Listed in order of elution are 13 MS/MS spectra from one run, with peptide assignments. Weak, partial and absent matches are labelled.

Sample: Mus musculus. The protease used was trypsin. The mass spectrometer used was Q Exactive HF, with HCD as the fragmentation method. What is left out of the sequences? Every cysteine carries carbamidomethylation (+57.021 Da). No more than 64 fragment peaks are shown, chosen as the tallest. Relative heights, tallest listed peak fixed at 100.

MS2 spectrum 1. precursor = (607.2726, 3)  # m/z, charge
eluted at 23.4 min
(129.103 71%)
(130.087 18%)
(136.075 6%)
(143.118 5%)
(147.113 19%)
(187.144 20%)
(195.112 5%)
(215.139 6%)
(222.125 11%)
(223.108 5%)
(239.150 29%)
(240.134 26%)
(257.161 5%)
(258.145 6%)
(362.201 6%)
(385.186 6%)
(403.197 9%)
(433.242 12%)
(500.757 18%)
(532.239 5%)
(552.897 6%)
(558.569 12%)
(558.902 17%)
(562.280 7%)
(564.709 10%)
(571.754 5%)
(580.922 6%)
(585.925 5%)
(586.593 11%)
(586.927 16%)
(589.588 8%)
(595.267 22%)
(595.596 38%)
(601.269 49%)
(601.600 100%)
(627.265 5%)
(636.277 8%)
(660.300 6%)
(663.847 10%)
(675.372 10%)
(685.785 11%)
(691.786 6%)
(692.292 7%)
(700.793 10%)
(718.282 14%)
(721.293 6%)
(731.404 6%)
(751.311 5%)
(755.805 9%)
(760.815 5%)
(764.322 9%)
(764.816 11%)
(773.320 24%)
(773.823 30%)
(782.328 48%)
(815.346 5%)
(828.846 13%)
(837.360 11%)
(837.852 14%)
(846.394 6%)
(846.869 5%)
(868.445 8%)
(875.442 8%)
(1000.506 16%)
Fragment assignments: [(147.11, "y1+"), (362.20, "y3+"), (433.24, "y4+"), (562.28, "y5+"), (675.37, "y6+"), (875.44, "y8+"), (636.28, "y11++"), (700.79, "y12++"), (782.33, "y13++"), (257.16, "b2+"), (773.32, "b13++"), (837.36, "b14++"), (129.10, "y1-H2O+"), (130.09, "y1-NH3+"), (258.15, "y2-NH3+"), (627.27, "y11-H2O++"), (691.79, "y12-H2O++"), (692.29, "y12-NH3++"), (773.82, "y13-NH3++"), (837.85, "y14-NH3++"), (239.15, "b2-H2O+"), (240.13, "b2-NH3+"), (403.20, "b3-NH3+"), (532.24, "b4-NH3+"), (564.71, "b9-NH3++"), (685.79, "b11-NH3++"), (721.29, "b12-NH3++"), (764.32, "b13-H2O++"), (764.82, "b13-NH3++"), (828.85, "b14-NH3++"), (601.27, "p-H2O+++"), (601.60, "p-NH3+++"), (136.08, "immonium Y")]
Best candidate: QKYEETQAELEASQK with a calcium ion in place of two protons (+37.947 Da) (unlocalised)
Probability correct: 0.90
Observed mass: 1818.796 Da

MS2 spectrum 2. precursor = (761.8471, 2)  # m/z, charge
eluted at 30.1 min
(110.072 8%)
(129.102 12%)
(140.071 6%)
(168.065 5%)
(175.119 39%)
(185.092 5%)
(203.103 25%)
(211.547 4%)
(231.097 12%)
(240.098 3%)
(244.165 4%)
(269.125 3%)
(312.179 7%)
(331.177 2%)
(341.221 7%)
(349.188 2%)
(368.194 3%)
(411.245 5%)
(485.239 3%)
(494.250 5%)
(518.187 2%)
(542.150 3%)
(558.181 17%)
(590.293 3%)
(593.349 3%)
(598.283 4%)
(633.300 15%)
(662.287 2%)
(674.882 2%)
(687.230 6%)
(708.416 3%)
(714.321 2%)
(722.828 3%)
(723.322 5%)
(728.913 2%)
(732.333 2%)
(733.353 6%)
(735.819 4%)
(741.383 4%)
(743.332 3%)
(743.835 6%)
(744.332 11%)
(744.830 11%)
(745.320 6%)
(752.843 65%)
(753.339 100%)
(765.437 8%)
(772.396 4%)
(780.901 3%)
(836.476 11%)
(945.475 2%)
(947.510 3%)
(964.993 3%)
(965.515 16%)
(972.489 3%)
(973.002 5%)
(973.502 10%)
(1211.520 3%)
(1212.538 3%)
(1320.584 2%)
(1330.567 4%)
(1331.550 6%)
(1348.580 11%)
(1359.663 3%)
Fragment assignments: [(175.12, "y1+"), (312.18, "y2+"), (411.25, "y3+"), (708.42, "y6+"), (765.44, "y7+"), (836.48, "y8+"), (965.52, "y9+"), (558.18, "b4+"), (687.23, "b5+"), (1211.52, "b11+"), (1348.58, "b12+"), (593.35, "y5-H2O+"), (947.51, "y9-H2O+"), (1330.57, "b12-H2O+"), (1331.55, "b12-NH3+"), (1320.58, "a12+"), (752.84, "p-H2O++"), (753.34, "p-NH3++"), (185.09, "int(PS)"), (110.07, "immonium H")]
Best candidate: QEYDEAGPSIVHR with a sodium ion in place of a proton (+21.982 Da) (unlocalised)
Probability correct: 0.90
Observed mass: 1521.680 Da

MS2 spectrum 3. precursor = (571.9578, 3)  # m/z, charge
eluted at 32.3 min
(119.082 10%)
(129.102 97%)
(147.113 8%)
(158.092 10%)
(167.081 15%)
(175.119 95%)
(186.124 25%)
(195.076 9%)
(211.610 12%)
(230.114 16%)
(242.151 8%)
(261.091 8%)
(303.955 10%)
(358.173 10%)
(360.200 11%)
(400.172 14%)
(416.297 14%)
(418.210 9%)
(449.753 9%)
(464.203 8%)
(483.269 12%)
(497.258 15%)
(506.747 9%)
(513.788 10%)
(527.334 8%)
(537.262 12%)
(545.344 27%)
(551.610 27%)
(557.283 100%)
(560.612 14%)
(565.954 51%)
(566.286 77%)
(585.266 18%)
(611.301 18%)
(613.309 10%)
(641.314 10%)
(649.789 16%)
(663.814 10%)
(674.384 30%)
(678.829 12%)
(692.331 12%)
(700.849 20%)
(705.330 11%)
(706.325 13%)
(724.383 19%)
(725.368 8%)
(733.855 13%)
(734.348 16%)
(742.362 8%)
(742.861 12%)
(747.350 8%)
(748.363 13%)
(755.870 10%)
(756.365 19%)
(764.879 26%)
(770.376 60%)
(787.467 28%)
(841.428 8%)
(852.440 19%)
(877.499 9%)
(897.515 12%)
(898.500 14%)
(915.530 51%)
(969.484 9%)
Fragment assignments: -
Best candidate: no peptide assigned
Observed mass: 1712.852 Da

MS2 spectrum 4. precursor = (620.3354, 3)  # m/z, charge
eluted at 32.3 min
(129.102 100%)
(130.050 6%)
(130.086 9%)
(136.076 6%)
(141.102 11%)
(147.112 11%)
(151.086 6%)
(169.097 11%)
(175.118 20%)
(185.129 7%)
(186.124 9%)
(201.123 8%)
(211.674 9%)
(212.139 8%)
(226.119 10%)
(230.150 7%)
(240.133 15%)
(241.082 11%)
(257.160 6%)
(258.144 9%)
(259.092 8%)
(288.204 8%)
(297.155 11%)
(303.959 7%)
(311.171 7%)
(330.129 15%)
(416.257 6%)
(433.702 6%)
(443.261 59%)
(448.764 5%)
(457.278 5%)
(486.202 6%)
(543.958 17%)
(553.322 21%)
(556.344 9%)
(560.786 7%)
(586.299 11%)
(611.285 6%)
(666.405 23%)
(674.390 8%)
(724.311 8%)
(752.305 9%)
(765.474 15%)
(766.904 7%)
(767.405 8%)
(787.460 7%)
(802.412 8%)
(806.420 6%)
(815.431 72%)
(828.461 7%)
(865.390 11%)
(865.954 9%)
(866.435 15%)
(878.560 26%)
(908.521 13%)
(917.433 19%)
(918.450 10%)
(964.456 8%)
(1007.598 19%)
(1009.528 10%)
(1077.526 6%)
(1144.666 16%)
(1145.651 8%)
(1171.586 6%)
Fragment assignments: [(175.12, "y1+"), (288.20, "y2+"), (416.26, "y3+"), (553.32, "y4+"), (666.41, "y5+"), (765.47, "y6+"), (878.56, "y7+"), (1007.60, "y8+"), (1144.67, "y9+"), (766.90, "y13++"), (815.43, "y14++"), (543.96, "y14+++"), (865.95, "y15++"), (230.15, "b2+"), (586.30, "b6+"), (806.42, "y14-H2O++"), (212.14, "b2-H2O+"), (226.12, "int(PGA)"), (486.20, "int(PGAME)"), (767.41, "y13++ isotope")]
Best candidate: KTPGAMEHELVLHQLR
Probability correct: 0.99
Modifications: none; Backbone bonds with an ion: 13 of 15; Observed mass: 1857.984 Da; Termini: one end was not made by the enzyme

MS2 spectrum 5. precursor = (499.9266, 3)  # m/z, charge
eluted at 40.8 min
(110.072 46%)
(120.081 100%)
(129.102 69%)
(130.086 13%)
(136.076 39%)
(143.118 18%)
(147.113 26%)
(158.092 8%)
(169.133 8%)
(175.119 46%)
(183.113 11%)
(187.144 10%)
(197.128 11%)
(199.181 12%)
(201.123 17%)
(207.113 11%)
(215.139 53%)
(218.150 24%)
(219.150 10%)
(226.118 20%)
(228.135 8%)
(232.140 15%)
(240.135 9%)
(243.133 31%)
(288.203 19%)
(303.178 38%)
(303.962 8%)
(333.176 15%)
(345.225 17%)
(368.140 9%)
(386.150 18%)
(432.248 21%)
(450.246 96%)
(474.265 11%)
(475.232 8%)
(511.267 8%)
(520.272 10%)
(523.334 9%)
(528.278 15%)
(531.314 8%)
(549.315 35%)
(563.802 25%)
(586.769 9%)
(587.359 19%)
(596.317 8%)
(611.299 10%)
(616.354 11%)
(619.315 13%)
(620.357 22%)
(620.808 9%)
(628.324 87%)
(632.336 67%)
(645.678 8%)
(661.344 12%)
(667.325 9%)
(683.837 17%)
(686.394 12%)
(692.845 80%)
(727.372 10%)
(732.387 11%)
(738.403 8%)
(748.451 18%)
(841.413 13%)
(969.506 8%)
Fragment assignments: -
Best candidate: no peptide assigned
Observed mass: 1496.758 Da

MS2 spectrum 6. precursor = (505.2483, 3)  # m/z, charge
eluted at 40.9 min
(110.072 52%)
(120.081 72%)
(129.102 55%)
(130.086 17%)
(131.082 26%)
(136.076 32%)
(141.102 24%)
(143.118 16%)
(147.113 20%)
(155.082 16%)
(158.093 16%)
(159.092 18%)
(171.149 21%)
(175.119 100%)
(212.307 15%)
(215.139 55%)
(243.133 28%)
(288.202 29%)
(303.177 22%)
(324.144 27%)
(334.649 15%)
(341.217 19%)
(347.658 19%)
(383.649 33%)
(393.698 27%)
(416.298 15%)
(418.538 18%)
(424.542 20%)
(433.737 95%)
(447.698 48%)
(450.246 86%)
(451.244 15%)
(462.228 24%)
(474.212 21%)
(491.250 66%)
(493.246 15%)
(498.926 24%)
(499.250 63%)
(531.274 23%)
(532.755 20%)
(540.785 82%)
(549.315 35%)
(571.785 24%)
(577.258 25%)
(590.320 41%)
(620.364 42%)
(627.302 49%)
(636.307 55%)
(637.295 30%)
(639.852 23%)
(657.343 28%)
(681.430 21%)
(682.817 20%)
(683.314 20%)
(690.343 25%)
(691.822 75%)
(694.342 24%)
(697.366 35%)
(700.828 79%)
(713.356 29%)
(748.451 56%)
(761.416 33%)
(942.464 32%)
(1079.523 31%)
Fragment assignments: [(175.12, "y1+"), (303.18, "y3+"), (450.25, "y4+"), (549.32, "y5+"), (748.45, "y7+"), (571.79, "y11++"), (636.31, "y12++"), (424.54, "y12+++"), (700.83, "y13++"), (243.13, "b2+"), (447.70, "b8++"), (532.76, "b10++"), (158.09, "y1-NH3+"), (627.30, "y12-H2O++"), (691.82, "y13-H2O++"), (474.21, "b9-H2O++"), (215.14, "a2+"), (499.25, "p-H2O+++"), (120.08, "immonium F")]
Best candidate: IEEALGDKAVFAGR + a calcium ion in place of two protons (+37.947 Da) (site open)
Probability correct: 0.90
Observed mass: 1512.723 Da

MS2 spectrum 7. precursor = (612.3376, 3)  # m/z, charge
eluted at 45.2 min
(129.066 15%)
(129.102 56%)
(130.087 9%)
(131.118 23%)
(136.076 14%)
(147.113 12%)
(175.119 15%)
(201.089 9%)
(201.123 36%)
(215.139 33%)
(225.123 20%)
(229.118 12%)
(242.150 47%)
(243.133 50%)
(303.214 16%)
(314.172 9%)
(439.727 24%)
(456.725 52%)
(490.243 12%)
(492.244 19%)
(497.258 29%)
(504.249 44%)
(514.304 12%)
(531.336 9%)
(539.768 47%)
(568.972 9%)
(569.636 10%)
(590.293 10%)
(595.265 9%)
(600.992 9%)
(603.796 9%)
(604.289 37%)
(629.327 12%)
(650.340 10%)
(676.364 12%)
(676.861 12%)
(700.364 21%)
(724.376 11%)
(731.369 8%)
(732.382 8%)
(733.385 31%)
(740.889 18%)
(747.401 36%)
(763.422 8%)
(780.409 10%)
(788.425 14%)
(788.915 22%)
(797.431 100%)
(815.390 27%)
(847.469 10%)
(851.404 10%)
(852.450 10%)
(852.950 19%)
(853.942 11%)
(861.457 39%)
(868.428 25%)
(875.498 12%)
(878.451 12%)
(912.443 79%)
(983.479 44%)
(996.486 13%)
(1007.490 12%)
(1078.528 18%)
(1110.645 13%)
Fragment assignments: [(147.11, "y1+"), (303.21, "y2+"), (747.40, "y6+"), (875.50, "y7+"), (740.89, "y12++"), (797.43, "y13++"), (242.15, "b2+"), (733.39, "b6+"), (129.10, "y1-H2O+"), (130.09, "y1-NH3+"), (514.30, "y4-NH3+"), (732.38, "y12-NH3++"), (788.43, "y13-H2O++"), (788.92, "y13-NH3++"), (852.45, "y14-H2O++"), (852.95, "y14-NH3++"), (225.12, "b2-NH3+"), (492.24, "int(LE(+21.98)LN)")]
Best candidate: IQLELNQVKSEIDRK and a sodium ion in place of a proton (+21.982 Da), position not fixed by the fragments
Probability correct: 0.90
Observed mass: 1833.991 Da

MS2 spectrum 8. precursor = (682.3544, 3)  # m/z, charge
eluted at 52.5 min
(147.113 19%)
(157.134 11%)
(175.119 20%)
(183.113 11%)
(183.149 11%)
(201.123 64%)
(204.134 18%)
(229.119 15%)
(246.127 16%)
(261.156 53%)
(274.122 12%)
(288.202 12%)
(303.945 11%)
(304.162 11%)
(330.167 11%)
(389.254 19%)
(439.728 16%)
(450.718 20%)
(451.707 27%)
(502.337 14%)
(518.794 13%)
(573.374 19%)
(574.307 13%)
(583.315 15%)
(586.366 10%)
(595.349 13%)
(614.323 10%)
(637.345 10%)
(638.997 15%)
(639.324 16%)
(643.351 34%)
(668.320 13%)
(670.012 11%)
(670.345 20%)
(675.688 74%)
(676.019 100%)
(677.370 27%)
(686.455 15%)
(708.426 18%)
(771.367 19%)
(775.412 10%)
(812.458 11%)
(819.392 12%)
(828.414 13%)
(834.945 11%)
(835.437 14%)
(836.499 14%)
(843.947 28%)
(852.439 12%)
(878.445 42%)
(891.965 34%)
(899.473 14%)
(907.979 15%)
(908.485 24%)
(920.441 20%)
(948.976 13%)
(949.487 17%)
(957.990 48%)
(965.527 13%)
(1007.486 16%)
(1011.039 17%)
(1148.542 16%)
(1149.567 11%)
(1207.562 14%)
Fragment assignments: [(147.11, "y1+"), (204.13, "y2+"), (261.16, "y3+"), (389.25, "y4+"), (502.34, "y5+"), (573.37, "y6+"), (686.46, "y7+"), (965.53, "y17++"), (229.12, "b2+"), (878.45, "b7+"), (439.73, "b7++"), (1007.49, "b8+"), (1149.57, "y11-H2O+"), (201.12, "a2+")]
Best candidate: DLQHRLDEAEQLALKGGK with an aluminium ion in place of three protons (+23.958 Da) (unlocalised)
Probability correct: 0.45
Competing matches: DLQHRLDEAEQIALKGGK + an aluminium ion in place of three protons (+23.958 Da) (site open) [0.45]
Observed mass: 2044.041 Da

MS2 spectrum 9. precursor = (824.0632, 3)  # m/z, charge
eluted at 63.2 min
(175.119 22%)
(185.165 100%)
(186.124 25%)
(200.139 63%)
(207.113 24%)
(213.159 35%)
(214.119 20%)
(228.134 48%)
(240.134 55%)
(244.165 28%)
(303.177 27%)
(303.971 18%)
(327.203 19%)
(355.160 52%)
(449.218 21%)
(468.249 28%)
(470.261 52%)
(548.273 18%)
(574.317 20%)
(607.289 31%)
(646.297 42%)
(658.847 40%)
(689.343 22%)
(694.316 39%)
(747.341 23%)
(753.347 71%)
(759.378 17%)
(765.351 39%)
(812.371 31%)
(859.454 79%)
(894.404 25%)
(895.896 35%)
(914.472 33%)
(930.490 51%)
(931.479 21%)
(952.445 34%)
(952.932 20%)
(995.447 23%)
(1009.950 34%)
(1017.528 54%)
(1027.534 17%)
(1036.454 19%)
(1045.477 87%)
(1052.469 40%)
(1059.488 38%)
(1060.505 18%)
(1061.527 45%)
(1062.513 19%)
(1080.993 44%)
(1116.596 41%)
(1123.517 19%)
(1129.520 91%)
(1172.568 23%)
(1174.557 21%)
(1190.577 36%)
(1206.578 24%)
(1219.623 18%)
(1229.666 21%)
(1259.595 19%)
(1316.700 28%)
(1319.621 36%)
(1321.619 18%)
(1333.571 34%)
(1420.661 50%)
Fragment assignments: [(449.22, "y4+"), (607.29, "y6+"), (694.32, "y7+"), (765.35, "y8+"), (894.40, "y9+"), (995.45, "y10+"), (1052.47, "y11+"), (1123.52, "y12+"), (895.90, "y18++"), (952.45, "y19++"), (1009.95, "y20++"), (1045.48, "y21++"), (1080.99, "y22++"), (1129.52, "y23++"), (753.35, "y23+++"), (213.16, "b2+"), (747.34, "y8-H2O+"), (1036.45, "y21-H2O++"), (185.17, "a2+"), (240.13, "int(PAA)"), (355.16, "int(PAAD)"), (468.25, "int(PAADL)")]
Best candidate: VIPAADLSEQISTAGTEASGTGNMK with a sodium ion in place of a proton (+21.982 Da) (unlocalised)
Probability correct: 0.90
Observed mass: 2469.168 Da

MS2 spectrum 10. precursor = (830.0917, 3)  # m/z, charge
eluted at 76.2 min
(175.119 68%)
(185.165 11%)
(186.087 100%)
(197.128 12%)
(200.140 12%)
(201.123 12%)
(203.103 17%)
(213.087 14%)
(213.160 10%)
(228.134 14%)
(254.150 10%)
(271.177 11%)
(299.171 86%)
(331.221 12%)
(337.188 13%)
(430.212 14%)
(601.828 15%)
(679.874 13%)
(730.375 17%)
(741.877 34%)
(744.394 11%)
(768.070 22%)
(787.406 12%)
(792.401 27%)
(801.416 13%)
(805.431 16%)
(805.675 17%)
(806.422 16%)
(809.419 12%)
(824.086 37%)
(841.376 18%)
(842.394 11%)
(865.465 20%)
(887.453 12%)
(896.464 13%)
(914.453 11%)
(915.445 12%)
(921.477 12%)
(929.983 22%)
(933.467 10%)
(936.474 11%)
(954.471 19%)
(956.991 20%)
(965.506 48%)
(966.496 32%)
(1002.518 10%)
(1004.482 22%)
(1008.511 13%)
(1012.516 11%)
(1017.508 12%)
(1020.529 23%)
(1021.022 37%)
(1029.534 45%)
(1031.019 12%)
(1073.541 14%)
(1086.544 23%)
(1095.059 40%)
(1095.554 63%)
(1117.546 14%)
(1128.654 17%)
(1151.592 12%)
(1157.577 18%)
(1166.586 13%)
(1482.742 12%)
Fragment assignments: -
Best candidate: unidentified
Observed mass: 2487.253 Da

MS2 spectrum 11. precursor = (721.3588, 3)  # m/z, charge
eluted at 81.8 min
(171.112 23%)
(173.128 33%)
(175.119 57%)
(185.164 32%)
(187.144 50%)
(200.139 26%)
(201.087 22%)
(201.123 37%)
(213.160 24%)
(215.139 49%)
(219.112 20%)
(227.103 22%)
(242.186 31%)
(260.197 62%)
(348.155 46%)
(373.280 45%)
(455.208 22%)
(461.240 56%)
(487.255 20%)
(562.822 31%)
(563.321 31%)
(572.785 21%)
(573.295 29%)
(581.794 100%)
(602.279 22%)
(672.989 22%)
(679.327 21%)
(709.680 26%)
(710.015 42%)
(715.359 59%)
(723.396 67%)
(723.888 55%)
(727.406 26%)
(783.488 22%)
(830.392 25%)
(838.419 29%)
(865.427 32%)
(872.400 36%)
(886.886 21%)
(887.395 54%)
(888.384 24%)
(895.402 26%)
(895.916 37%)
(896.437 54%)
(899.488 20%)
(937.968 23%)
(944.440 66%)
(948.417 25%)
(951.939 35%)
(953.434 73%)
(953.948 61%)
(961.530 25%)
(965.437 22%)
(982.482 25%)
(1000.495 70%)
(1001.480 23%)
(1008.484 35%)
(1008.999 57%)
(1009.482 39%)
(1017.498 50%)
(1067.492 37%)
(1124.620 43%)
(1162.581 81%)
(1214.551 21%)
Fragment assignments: [(260.20, "y2+"), (373.28, "y3+"), (187.14, "y3++"), (1162.58, "y9+"), (581.79, "y9++"), (723.40, "y12++"), (838.42, "y14++"), (895.92, "y15++"), (953.43, "y16++"), (1017.50, "y17++"), (487.26, "b4+"), (602.28, "b5+"), (830.39, "b7+"), (1000.50, "b9+"), (895.40, "b15++"), (951.94, "b16++"), (1008.48, "b17++"), (242.19, "y2-H2O+"), (783.49, "y6-H2O+"), (572.79, "y9-H2O++"), (944.44, "y16-H2O++"), (982.48, "b9-H2O+"), (886.89, "b15-NH3++"), (715.36, "p-H2O+++"), (171.11, "int(LG)")]
Best candidate: KKDDDDLGIPPEIWELLK with a calcium ion in place of two protons (+37.947 Da) (unlocalised)
Probability correct: 0.90
Observed mass: 2161.055 Da

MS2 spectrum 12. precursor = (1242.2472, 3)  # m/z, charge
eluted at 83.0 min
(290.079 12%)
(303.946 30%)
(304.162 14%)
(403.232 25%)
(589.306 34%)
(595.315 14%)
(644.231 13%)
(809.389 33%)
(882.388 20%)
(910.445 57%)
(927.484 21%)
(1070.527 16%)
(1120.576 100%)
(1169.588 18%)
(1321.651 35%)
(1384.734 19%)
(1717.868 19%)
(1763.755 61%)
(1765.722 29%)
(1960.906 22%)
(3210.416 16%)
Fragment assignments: [(304.16, "y2+"), (403.23, "y3+"), (589.31, "y4+"), (809.39, "y6+"), (910.45, "y7+"), (1120.58, "y9+"), (1321.65, "y12+"), (1763.76, "y16+"), (882.39, "y16++"), (1070.53, "b10+"), (1169.59, "b11+"), (595.32, "y10-H2O++"), (290.08, "int(CE)")]
Best candidate: LEPSDITKDAVTLTWCEPDDDGGSPITGYWVER selected as M+2
Probability correct: 0.90
Modifications: only the fixed ones; Backbone bonds with an ion: 10 of 32; Observed mass: 3723.720 Da (M+2 peak)

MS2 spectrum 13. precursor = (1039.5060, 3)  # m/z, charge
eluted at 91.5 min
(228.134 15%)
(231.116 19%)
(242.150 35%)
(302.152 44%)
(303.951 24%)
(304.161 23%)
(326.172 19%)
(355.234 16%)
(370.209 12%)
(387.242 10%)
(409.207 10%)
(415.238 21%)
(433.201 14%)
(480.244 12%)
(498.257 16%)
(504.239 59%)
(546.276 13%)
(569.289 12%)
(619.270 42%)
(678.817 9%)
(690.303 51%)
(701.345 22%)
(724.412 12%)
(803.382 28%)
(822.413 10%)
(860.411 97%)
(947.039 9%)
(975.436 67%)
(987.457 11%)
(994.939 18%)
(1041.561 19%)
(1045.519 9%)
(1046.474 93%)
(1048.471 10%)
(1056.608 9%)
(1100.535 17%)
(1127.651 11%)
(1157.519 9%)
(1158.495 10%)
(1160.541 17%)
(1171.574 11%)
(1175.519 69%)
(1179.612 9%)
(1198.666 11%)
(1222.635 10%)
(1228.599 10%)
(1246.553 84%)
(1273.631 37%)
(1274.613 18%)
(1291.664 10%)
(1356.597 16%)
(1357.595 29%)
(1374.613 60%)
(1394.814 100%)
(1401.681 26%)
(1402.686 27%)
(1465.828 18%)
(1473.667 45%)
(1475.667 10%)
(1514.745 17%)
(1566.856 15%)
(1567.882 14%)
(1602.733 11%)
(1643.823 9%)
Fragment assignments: [(304.16, "y2+"), (433.20, "y3+"), (504.24, "y4+"), (619.27, "y5+"), (690.30, "y6+"), (860.41, "y8+"), (975.44, "y9+"), (1046.47, "y10+"), (1175.52, "y11+"), (1246.55, "y12+"), (1374.61, "y13+"), (1473.67, "y14+"), (231.12, "b2+"), (302.15, "b3+"), (415.24, "b4+"), (546.28, "b5+"), (803.38, "b7+"), (1045.52, "b9+"), (1160.54, "b10+"), (1273.63, "b11+"), (1401.68, "b12+"), (701.35, "b12++"), (1157.52, "y11-H2O+"), (1158.50, "y11-NH3+"), (1356.60, "y13-H2O+"), (1357.60, "y13-NH3+"), (387.24, "a4+"), (228.13, "int(QV)"), (242.15, "int(LQ)"), (355.23, "int(LQL)"), (370.21, "int(QLQ)"), (1402.69, "b12+ isotope")]
Best candidate: MVALMQEKNDLQLQVQAEADGLADAEER selected as M+1
Probability correct: 0.65
Competing matches: MVALMQEKNDLQLQ(+0.98)VQAEADGLADAEER [0.25]
Observed mass: 3115.496 Da (M+1 peak)